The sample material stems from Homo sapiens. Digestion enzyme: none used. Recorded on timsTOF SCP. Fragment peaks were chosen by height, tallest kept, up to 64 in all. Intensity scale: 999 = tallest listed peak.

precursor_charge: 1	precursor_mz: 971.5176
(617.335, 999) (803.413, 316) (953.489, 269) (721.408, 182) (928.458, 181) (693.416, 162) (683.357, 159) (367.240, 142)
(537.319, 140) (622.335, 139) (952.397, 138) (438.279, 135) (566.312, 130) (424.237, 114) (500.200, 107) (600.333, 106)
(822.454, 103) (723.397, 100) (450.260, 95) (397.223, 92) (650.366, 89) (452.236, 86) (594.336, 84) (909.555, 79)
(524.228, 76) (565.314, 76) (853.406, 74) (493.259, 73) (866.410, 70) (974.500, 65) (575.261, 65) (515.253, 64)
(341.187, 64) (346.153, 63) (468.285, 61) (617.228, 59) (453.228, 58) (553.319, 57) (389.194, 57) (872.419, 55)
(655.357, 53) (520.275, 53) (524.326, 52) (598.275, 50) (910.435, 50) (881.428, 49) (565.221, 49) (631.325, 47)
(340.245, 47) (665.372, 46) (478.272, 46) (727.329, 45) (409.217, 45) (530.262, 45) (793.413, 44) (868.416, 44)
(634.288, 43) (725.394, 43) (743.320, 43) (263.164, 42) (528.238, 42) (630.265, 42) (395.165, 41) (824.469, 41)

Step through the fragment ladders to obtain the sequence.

The precursor sits at m/z 971.5176 with charge 1+, so the neutral mass is 970.510 Da.

Here is the y series, read from the C-terminus and starting from water plus a proton (19.018):
y? 520.275: +501.257 = an unassigned stretch
y? 617.335: +97.060 = P
y? 803.413: +186.078 = W
From the final y ion to the whole peptide (MH+): 168.10 = a gap (could be A + P, in either order)

b ladder, read from the N-terminal end, beginning with a proton (1.007):
b? 452.236: +451.229 = an unassigned stretch
b? 565.314: +113.078 = L/I
b? 622.335: +57.021 = G
b? 721.408: +99.073 = V
b? 822.454: +101.046 = T
From the end of the b ladder to the whole peptide (MH+, less water): 131.05 = M

Result: [gap 168.10]WPLGVTM, incomplete where a mass is shown. L is written for L/I.

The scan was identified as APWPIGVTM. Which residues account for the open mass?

AP accounts for the 168.10 gap (calc. 168.090).
The peptide's calculated mass is 970.495 Da.

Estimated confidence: firm, 99%
Fragment matches: 367.24: PIGV internal; 397.22: WPI internal; 424.24: a4; 452.24: b4; 468.29: PIGVT internal; 520.28: y5; 537.32: a5; 565.31: b5; 594.34: a6; 617.34: y6; 622.34: b6; 650.37: PWPIGV internal; 693.42: a7; 721.41: b7; 803.41: y7; 822.45: b8; 953.49: p-H2O